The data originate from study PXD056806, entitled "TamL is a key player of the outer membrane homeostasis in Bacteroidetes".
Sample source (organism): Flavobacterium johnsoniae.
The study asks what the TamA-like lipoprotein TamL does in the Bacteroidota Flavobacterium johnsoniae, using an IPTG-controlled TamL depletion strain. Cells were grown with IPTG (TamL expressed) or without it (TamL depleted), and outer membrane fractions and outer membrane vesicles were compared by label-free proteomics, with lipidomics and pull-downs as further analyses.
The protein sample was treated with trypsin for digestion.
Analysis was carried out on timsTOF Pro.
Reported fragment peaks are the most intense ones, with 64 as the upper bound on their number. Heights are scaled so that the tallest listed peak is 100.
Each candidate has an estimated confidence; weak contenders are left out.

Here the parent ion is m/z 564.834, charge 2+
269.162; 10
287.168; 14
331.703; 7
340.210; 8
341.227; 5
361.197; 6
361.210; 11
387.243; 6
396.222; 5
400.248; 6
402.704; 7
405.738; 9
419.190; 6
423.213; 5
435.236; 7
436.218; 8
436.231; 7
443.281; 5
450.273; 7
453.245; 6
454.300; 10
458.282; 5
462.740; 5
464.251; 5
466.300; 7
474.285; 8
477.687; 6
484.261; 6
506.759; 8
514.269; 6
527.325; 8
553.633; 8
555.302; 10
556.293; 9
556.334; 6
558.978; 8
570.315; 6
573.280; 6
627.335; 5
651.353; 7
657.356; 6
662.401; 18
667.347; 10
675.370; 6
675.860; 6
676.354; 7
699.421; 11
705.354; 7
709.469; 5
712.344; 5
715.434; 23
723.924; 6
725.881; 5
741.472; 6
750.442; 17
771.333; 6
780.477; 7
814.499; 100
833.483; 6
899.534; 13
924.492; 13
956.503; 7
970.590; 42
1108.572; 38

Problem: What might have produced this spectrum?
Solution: GTGVVQLLVDK 0.99

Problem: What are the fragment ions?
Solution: 361.210 -> y3, 396.222 -> b5-H2O, 454.300 -> internal-VQLL, 474.285 -> y4, 715.434 -> y6, 750.442 -> b8-H2O, 814.499 -> y7, 970.590 -> y9

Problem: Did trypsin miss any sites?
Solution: The peptide contains none.

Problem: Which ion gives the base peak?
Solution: What appears at m/z 814.499 is y7, namely the last 7 residues (VQLLVDK), charge 1+.

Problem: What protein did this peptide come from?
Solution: Hypothetical lipoprotein (Fjoh_3273, A5FET4), residues 76 to 86.

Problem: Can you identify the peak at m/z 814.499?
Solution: The annotation at m/z 814.499 is y7, which stands for the last 7 residues (VQLLVDK), charge 1+.